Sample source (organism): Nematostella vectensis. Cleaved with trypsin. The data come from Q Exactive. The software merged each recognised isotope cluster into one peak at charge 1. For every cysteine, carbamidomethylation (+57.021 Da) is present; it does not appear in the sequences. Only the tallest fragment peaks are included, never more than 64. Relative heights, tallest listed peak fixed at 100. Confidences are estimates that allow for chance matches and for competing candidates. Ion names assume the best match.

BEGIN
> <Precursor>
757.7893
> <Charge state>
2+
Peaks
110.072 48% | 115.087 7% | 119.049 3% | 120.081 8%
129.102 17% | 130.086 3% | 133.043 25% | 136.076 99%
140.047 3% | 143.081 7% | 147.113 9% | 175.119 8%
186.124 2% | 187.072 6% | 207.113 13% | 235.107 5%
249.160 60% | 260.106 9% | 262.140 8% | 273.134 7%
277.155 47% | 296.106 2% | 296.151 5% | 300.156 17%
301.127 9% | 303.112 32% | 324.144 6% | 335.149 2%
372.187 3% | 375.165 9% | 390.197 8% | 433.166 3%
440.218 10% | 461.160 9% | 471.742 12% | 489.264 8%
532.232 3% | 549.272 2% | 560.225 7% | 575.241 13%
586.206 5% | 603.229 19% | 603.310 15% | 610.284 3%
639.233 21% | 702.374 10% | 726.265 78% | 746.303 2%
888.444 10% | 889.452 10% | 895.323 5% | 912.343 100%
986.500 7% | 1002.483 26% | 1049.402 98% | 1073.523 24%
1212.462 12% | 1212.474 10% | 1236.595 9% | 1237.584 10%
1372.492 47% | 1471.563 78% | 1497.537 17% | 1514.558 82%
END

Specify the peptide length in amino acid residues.
Its length is 11 residues.

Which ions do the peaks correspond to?
175.119 = y1, 335.149 = y2, 639.233 = y5, 726.265 = y6, 912.343 = y7, 1049.402 = y8, 1212.462 = y9, 1372.492 = y10, 143.081 = b1, 303.112 = b2, 603.229 = b4, 895.323 = y7-NH3, 115.087 = a1, 575.241 = a4, 273.134 = int. YH-CO, 296.151 = int. HW-CO, 301.127 = int. YH, 324.144 = int. HW, 461.160 = int. CYH, 110.072 = Imm-H, 133.043 = Imm-C(cam), 136.076 = Imm-Y

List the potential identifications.
(carb)-VCYHWSGSCCR
Estimated confidence: 0.85

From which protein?
Cadherin domain-containing protein (NEMVEDRAFT_v1g207195, A7S5P0), residues 122 to 132; number of other genes with the same peptide: 14.

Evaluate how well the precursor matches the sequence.
Using the theoretical m/z of 757.7897, one obtains an error of -0.6 ppm.

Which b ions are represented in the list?
b1, b2 and b4.